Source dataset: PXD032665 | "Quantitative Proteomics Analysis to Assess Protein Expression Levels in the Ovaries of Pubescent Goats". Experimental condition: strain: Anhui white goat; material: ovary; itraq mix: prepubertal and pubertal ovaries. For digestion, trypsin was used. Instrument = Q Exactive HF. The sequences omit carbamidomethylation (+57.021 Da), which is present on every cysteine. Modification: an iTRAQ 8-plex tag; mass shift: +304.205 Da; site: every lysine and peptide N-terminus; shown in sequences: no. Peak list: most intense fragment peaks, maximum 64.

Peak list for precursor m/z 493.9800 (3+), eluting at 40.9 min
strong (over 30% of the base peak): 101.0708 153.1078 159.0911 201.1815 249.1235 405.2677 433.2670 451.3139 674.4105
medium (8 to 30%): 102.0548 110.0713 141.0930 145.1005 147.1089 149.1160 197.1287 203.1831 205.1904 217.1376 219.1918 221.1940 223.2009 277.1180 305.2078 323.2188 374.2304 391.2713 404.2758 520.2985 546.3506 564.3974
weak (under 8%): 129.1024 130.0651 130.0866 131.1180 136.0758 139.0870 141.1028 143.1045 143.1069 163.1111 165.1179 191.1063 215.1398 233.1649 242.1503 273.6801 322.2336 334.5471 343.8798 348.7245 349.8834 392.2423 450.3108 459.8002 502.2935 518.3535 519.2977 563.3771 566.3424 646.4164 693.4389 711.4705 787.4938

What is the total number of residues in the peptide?
The peptide has 7 residues.

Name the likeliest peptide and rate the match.
* QLQLELK: firm

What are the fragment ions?
y1	451.31
y2	564.40
y3	693.44
b1	433.27
b2	546.35
b3	674.41
b4	787.49
a2	518.35
a3	646.42
imm Q	101.07
imm E	102.05
cleaved tag	305.21

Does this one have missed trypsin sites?
Missed cleavages: none.